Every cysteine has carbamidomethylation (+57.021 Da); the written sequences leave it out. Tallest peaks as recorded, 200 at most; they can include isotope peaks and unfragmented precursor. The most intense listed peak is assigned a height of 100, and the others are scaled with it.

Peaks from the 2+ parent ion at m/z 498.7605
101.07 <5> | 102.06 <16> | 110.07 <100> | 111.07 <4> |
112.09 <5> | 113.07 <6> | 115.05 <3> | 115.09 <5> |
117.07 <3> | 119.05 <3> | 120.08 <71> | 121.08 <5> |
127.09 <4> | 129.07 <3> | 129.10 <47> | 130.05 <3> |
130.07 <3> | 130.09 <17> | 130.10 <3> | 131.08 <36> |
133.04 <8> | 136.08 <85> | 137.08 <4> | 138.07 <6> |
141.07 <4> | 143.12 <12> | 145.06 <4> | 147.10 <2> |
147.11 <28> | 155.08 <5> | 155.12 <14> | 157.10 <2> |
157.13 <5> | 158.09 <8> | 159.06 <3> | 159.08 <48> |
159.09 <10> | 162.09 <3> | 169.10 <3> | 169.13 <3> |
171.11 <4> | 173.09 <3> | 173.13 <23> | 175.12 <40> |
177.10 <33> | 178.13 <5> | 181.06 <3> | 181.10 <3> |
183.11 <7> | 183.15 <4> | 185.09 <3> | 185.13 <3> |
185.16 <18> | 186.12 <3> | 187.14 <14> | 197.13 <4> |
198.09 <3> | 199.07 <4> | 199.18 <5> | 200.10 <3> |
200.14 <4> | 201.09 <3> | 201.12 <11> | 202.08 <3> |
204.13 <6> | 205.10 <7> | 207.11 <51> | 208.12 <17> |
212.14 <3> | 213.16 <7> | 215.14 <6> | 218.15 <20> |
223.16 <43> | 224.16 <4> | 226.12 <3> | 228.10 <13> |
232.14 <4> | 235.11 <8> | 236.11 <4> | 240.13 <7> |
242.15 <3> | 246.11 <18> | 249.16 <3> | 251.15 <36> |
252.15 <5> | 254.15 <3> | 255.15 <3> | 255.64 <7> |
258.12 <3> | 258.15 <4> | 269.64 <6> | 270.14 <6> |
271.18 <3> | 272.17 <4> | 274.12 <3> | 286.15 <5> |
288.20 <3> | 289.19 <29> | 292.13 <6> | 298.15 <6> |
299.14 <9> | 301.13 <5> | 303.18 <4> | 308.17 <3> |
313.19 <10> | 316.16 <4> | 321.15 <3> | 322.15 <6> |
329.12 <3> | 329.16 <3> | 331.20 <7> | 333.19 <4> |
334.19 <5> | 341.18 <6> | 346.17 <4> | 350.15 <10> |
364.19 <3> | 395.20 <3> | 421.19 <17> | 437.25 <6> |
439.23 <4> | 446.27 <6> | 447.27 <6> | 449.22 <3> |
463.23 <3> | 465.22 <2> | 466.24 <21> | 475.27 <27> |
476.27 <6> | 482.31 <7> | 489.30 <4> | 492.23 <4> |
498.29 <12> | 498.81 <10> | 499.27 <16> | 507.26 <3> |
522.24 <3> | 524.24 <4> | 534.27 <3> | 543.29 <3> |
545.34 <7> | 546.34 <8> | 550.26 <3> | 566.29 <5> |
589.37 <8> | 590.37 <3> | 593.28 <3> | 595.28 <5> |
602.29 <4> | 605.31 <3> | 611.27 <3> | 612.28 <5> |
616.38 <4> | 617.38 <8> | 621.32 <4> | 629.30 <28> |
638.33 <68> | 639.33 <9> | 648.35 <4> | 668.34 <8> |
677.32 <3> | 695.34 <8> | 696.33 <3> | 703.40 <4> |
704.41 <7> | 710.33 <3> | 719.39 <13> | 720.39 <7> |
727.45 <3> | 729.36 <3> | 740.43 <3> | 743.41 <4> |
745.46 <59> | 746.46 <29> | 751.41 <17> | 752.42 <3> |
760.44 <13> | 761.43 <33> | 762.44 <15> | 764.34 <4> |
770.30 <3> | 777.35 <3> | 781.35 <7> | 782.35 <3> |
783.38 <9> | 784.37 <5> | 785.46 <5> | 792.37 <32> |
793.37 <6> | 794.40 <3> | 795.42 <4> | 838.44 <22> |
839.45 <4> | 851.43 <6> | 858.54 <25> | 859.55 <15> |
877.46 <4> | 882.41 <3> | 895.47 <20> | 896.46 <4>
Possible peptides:
1. TGSIYWAAK (confidence 0.99)
Mods: none | Formula: C47H69N11O13 | Calculated monoisotopic mass: 995.5076 Da | Intensity explained: 30% | Observed mass: 995.506 Da | Order not fixed by the main ion series: none
Fragment assignments:
136.08 immonium Y
638.33 y5
159.08 b2
129.10 y1-H2O
131.08 a2
289.19 y3
147.11 y1
475.27 y4
838.44 y7
895.47 y8
218.15 y2
246.11 b3
130.09 y1-NH3
751.41 y6
421.19 internal-YWA
228.10 b3-H2O
201.12 y2-NH3
159.09 immonium W
639.33 y5 isotope
240.13 internal-GSI-H2O
341.18 b4-H2O
439.23 y8-H2O^2
141.07 b2-H2O
839.45 y7 isotope
200.14 y2-H2O
877.46 y8-H2O
137.08 immonium Y isotope
492.23 internal-YWAA
346.17 internal-SIY-H2O
258.15 internal-GSI
329.16 internal-WAA
364.19 internal-SIY
534.27 internal-IYWA
463.23 internal-IYW
271.18 y3-H2O
550.26 internal-SIYW
752.42 y6 isotope
Probable co-eluting peptide: HLGVLSTLR, 2+, precursor 498.30. Ions: y1 175.12, b2 251.15, y2 288.20, b3 308.17, y5 589.37, y7 745.46, y8 858.54

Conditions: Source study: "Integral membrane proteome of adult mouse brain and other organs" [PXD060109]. Derived from Mus musculus. Conditions of this sample: genotype: wild type; material: bladder; extract: integral membrane fraction (carbonate-extracted); time: adult. Digested with trypsin.